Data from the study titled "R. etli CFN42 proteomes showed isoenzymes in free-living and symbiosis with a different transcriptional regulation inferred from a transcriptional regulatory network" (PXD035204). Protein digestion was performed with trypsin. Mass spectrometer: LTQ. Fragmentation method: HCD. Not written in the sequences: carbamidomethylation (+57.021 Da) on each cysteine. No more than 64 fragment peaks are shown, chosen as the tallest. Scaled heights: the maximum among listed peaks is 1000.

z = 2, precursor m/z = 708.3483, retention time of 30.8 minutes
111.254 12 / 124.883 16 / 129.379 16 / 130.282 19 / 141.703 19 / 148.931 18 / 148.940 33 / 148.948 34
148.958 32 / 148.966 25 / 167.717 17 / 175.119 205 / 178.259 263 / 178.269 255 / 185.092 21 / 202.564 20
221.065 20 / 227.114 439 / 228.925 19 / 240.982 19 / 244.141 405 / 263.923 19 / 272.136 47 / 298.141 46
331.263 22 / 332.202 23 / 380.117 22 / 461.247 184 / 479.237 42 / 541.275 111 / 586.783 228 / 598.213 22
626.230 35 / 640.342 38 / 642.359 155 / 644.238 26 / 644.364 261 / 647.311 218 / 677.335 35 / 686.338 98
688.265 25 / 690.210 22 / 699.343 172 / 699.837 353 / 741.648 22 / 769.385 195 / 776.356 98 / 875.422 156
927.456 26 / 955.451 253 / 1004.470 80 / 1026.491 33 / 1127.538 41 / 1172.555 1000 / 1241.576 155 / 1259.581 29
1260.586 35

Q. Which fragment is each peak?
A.
175.119  y1
227.114  b2-NH3
244.141  b2
272.136  y2-NH3
298.141  int. PAE
461.247  y4
541.275  b5
586.783  y11++
640.342  b6
647.311  y6
699.343  parent-H2O++
699.837  parent-NH3++
769.385  b7
776.356  y7
875.422  y8
927.456  a9
955.451  b9
1004.470  y9
1026.491  b10
1127.538  b11
1172.555  y11
1241.576  b12

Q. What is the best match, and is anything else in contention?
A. SRPAEVEGEATNR [99%]

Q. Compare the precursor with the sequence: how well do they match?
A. Taking 708.3473 as the calculated m/z, the error equals +1.4 ppm.

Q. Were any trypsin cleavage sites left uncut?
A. The peptide contains none.